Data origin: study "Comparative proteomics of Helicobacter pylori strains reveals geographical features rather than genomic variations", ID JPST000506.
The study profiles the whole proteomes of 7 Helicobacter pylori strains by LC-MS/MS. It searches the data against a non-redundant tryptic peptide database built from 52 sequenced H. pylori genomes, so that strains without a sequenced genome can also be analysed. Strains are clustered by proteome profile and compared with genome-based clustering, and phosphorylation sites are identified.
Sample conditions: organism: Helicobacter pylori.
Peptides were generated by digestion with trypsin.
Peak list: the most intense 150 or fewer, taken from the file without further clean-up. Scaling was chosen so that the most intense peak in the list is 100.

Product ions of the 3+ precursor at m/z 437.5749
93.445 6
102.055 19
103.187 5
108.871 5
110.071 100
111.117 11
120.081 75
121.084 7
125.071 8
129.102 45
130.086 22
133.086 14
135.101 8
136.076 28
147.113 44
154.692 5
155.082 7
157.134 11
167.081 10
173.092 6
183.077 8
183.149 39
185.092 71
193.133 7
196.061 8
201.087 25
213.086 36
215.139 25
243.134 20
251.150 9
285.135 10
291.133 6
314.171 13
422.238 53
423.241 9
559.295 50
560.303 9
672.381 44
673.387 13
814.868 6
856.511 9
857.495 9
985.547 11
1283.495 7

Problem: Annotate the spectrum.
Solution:
110.071: immonium H
120.081: immonium F
185.092: a2
422.238: y4
559.295: y5
129.102: y1-18
147.113: y1
672.381: y6
213.086: b2
215.139: int IE-28
201.087: int EA
130.086: y1-17
243.134: int IE
102.055: immonium E
673.387: y6 13C
314.171: int IEA
985.547: y9
285.135: int HF
423.241: y4 13C
560.303: y5 13C
251.150: int LH
856.511: y8
183.077: int EA-18
121.084: immonium F 13C
173.092: int EA-28

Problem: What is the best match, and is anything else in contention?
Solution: DPIEAILHFGAK
Assignment confidence: confident

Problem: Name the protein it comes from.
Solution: UDP-glucose 4-epimerase (AM496_02940, A0ABD4B601, Helicobacter pylori), residues 77 to 88 (shared; other genes: 4).

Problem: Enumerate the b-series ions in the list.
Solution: b2.

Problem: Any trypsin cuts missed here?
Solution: Zero missed sites.

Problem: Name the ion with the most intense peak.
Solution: Peak at m/z 110.071, assigned immonium H: the immonium ion of histidine.